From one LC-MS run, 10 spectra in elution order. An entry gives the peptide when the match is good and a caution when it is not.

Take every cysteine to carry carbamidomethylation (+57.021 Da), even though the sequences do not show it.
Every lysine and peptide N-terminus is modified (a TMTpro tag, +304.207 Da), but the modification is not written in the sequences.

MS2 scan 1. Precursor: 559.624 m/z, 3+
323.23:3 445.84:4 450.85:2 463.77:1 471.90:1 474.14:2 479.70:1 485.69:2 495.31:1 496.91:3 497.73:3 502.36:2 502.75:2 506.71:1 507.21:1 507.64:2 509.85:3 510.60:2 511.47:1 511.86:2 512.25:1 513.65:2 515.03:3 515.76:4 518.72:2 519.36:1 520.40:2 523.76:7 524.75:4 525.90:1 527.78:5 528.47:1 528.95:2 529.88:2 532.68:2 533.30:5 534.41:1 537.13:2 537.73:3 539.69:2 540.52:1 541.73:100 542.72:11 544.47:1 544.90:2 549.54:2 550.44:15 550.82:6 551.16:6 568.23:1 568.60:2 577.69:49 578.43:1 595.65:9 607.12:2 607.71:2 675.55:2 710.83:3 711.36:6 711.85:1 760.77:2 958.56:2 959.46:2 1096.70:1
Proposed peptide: not identified
Observed mass: 1675.850 Da

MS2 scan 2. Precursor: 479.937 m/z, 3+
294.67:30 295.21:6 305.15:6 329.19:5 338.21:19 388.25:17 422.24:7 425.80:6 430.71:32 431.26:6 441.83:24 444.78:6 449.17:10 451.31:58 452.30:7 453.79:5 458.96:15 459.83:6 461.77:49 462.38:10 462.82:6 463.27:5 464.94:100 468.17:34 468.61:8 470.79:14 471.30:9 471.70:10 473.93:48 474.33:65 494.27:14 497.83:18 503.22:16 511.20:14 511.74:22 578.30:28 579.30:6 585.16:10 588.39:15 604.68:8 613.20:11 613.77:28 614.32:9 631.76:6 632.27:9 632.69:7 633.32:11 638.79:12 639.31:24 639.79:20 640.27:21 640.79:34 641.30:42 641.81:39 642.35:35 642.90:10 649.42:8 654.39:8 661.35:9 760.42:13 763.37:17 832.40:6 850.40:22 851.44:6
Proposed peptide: SGEANSHK
Conf.: 0.85
Runners-up: nothing close
Calculated mass: 1436.7869 Da; Observed mass: 1436.789 Da
Identified fragments: 474.33 = p-H2O(3+); 451.31 = y1; 430.71 = y5(2+); 578.30 = b3; 850.40 = b6; 338.21 = y3(2+); 763.37 = b5; 588.39 = y2; 494.27 = b7(2+); 449.17 = b2; 649.42 = b4; 452.30 = y1 iso1; 425.80 = b6(2+); 851.44 = b6 iso1; 579.30 = b3 iso1; 832.40 = b6-H2O

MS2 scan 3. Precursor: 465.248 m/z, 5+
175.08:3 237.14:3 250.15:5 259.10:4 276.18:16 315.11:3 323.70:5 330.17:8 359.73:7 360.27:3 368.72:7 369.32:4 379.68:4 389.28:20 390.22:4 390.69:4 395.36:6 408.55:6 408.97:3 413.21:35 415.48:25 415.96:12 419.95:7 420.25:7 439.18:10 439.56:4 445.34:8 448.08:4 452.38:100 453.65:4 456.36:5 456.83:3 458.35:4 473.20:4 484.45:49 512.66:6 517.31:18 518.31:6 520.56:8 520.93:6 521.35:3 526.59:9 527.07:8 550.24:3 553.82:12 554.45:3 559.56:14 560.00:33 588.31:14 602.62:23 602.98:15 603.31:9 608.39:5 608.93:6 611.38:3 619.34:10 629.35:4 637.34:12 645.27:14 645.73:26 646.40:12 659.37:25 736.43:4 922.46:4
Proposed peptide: VIQGEDSMVTTVVAAPMGGR
Conf.: 0.90
Runners-up: nothing close
Calculated mass: 2321.2044 Da; Observed mass: 2321.204 Da
Identified fragments: 659.37 = y7; 517.31 = y5 or b2; 588.31 = y6; 645.27 = y13(2+) or b3; 420.25 = y4; 175.08 = y1

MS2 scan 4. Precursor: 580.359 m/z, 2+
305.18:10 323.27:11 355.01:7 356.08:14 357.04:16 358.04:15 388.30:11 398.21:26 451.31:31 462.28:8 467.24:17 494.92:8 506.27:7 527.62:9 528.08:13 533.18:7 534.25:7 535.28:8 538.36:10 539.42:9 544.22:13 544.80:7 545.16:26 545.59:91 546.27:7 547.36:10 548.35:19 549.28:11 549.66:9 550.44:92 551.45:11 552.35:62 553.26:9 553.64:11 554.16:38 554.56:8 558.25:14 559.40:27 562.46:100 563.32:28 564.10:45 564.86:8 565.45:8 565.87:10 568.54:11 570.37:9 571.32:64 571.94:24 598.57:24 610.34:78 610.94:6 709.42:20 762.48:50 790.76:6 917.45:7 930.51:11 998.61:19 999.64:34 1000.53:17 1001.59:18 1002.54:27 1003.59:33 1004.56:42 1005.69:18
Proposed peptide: none found
Observed mass: 1158.703 Da

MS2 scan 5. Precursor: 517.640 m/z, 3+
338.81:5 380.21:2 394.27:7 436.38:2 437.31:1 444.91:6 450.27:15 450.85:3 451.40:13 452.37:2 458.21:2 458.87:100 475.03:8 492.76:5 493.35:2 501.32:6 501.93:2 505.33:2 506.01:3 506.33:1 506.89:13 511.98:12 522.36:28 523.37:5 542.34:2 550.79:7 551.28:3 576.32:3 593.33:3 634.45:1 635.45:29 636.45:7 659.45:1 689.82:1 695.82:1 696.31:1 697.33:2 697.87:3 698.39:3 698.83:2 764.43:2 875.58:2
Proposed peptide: AYFTEALK
Conf.: 0.60
Runners-up: nothing close
Observed mass: 1549.898 Da
Identified fragments: 458.87 = b5(2+); 635.45 = y3; 522.36 = b2-NH3; 506.89 = y6(2+); 511.98 = p-H2O(3+); 394.27 = b4(2+); 550.79 = b7(2+); 636.45 = y3 iso1; 523.37 = b2-NH3 iso1; 764.43 = y4

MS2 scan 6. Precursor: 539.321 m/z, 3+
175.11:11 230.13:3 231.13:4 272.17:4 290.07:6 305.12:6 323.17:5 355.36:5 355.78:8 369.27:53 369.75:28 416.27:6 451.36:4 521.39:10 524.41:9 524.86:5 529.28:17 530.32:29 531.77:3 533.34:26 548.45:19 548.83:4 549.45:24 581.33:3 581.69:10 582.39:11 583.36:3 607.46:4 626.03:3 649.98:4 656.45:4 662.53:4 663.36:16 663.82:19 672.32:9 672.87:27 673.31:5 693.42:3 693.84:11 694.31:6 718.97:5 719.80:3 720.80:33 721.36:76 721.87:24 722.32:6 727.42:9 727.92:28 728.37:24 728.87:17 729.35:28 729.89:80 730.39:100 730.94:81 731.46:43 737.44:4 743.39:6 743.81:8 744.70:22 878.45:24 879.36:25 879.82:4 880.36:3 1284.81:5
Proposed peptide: unknown
Observed mass: 1614.941 Da

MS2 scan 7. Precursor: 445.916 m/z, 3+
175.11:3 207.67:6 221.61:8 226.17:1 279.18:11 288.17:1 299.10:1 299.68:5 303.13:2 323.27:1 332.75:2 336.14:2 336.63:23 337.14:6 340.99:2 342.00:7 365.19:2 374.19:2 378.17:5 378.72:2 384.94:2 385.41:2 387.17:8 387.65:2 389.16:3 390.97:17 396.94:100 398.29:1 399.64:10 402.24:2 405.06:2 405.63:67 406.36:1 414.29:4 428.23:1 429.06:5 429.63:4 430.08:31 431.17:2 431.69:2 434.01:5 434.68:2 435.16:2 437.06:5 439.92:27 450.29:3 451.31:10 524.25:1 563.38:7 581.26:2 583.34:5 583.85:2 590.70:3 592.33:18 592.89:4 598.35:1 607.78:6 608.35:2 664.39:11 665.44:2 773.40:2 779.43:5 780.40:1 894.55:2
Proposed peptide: unknown
Observed mass: 1334.726 Da

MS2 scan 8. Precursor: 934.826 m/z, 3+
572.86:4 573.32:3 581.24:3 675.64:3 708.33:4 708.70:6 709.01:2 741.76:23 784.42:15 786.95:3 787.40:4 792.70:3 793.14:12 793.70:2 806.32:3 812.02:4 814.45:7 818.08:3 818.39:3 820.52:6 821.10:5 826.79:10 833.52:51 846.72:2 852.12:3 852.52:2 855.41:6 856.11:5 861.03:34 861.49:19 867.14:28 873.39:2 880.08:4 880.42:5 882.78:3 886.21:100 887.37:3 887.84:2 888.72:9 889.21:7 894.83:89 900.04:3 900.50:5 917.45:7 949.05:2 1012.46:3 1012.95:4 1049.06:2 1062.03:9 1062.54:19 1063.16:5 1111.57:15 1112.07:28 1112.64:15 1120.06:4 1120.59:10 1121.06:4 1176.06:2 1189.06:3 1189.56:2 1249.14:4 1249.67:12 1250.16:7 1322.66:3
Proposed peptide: none found
Observed mass: 2801.456 Da

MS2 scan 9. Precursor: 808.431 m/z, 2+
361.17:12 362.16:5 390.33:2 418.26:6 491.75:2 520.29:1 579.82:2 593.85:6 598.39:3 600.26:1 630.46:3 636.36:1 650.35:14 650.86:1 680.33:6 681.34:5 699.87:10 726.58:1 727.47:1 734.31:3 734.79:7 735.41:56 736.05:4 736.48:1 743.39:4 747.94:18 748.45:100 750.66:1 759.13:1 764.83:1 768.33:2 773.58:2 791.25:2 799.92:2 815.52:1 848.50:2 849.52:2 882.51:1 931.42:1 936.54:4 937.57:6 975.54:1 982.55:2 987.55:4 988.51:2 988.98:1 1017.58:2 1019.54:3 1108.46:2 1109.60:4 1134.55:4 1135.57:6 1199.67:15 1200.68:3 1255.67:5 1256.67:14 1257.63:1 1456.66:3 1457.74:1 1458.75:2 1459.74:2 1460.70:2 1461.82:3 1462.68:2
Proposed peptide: not identified
Observed mass: 1614.847 Da

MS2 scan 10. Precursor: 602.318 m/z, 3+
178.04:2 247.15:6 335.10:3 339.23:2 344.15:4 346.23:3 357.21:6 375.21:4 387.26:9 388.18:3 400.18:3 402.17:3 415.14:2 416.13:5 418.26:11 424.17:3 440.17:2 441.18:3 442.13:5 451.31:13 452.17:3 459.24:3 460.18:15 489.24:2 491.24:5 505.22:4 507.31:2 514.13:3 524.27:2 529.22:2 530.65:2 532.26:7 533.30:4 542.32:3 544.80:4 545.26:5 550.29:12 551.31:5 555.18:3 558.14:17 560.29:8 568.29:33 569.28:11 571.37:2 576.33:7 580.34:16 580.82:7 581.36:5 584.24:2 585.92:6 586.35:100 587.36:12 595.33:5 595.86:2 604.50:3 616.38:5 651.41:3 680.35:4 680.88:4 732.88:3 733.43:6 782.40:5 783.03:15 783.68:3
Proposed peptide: no confident match
Observed mass: 1803.932 Da

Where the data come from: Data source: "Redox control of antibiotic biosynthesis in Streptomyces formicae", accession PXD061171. Source species: Streptomyces formicae. Digestion enzyme: trypsin. MS/MS on Orbitrap Eclipse, fragmentation by CID. The fragment scans are low resolution (about ±0.5 m/z).